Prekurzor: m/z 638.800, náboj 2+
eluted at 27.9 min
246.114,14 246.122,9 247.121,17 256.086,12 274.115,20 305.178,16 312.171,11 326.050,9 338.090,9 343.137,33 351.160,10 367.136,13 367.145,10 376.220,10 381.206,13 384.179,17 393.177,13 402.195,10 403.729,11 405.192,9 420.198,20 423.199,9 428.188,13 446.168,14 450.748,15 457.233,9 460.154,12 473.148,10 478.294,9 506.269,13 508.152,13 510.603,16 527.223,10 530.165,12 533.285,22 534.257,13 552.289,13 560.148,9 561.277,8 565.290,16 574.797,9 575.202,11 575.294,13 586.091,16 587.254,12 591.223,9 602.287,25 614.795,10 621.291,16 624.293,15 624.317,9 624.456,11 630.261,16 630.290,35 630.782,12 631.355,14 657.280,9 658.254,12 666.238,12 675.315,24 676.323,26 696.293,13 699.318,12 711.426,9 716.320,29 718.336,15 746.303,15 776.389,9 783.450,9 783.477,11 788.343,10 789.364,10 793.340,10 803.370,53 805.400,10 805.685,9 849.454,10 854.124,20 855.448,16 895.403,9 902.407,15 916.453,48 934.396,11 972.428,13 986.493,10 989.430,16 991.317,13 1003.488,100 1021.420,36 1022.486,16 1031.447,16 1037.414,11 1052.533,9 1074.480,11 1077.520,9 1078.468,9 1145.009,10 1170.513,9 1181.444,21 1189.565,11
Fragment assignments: nothing assigned
Candidate: no confident match
Observed mass: 1275.585 Da

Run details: Sample details: organism: Macaca fascicularis; material: sperm. The proteins had been digested by trypsin. Acquired on timsTOF Pro.